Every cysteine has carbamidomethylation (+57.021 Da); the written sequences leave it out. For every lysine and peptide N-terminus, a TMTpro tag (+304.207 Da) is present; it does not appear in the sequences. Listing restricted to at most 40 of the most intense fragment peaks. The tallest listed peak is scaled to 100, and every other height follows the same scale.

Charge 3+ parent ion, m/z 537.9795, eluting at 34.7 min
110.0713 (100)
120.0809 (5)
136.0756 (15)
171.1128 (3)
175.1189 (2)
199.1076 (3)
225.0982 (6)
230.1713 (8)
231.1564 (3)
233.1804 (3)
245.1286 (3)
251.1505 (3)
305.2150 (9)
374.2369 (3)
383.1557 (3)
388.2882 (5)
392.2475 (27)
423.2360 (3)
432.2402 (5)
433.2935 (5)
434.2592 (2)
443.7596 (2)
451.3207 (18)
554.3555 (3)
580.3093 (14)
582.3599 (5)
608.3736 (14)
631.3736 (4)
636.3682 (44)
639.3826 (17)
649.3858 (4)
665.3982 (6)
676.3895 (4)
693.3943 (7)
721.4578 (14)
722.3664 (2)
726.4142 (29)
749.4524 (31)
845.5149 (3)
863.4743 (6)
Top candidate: SPFLHSGMK (99%)
PTMs: only the fixed ones; Chemical formula: C61[13C]14H120N14[15N]4O18S; Precursor error: +4.1 ppm; Matched intensity: 77%; Bond coverage: 7 of 8; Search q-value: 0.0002; Protein: AT-rich interactive domain-containing protein 1A (ARID1A, O14497); Observed mass: 1610.917 Da
Fragment annotation: 451.3207: y1; 582.3599: y2; 639.3826: y3; 726.4142: y4; 863.4743: y5; 432.2402: y5^2+; 392.2475: b1; 636.3682: b3; 749.4524: b4; 443.7596: b5^2+; 423.2360: y5-H2O^2+; 608.3736: a3; 721.4578: a4; 225.0982: internal HS; 245.1286: internal PF; 251.1505: internal LH; 110.0713: imm. H; 120.0809: imm. F; 305.2150: intact tag

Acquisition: Sample source (organism): Homo sapiens. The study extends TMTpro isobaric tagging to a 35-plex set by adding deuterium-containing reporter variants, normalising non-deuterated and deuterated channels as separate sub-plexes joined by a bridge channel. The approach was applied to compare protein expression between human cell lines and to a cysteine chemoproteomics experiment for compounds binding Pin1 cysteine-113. Recorded for this sample: material: cells. The digestion used trypsin. The spectra were recorded with HCD fragmentation.